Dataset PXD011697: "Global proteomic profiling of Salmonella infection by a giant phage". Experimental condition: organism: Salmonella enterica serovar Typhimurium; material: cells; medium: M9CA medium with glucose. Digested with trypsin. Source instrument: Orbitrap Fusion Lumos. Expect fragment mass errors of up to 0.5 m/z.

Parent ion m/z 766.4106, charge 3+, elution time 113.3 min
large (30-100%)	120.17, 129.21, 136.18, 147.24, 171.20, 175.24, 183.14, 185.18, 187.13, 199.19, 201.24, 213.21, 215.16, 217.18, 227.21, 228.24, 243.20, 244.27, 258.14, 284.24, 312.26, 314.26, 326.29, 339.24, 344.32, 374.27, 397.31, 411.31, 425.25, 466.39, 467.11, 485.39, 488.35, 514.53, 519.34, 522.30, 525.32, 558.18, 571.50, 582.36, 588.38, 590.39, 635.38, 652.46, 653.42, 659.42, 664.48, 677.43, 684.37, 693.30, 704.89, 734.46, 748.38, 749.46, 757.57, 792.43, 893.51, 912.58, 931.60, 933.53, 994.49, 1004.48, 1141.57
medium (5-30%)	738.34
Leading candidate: VLALTTDGGVTLWTQ[Deamidated]SDLLHR
Posterior probability: 0.85
Calculated monoisotopic mass: 2296.2063 Da; Matched intensity: 21%; Bonds covered: 11 of 20; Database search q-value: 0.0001; Residues whose order the peaks leave open: V1-L2, T5-D7, G8-T11, T14-S16, D17-L18
Labelled peaks: 175.24 is y1+, 185.18 is a2+, 213.21 is b2+, 284.24 is b3+, 312.26 is y2+, 397.31 is b4+, 425.25 is y3+, 571.50 is b12++, 635.38 is y10++, 653.42 is y5+, 664.48 is b13++, 792.43 is y14++